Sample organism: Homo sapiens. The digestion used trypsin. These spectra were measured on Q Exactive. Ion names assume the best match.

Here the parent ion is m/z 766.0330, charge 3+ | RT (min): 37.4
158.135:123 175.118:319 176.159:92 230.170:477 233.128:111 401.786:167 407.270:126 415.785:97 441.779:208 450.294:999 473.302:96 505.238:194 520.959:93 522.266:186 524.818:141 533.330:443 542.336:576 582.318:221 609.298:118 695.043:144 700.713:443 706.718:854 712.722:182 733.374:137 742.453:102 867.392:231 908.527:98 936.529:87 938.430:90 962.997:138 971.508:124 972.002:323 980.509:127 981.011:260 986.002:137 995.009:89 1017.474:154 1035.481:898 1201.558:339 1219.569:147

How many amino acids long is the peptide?
Number of residues: 17.

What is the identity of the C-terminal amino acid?
R, that is, arginine.

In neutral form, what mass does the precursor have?
2295.077 Da, where the mass equals 3 times (m/z − 1.00728).

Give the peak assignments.
  175.118 y1
  522.266 y4
  609.298 y5
  867.392 y9
  938.430 y10
  1035.481 y11
  473.302 b2
  415.785 b3^2+
  505.238 y4-NH3
  1017.474 y11-H2O
  1201.558 y13-H3PO4
  407.270 b3-NH3^2+
  450.294 b4-H3PO4^2+
  582.318 b6-H3PO4^2+
  733.374 precursor-H3PO4^3+
  230.170 cleaved tag

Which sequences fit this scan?
(+229.16)-SRK(+229.16)S(+79.97)PS(+79.97)PAGGGSSPYSR - high, 99%

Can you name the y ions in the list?
y1, y4, y5, y9, y10 and y11.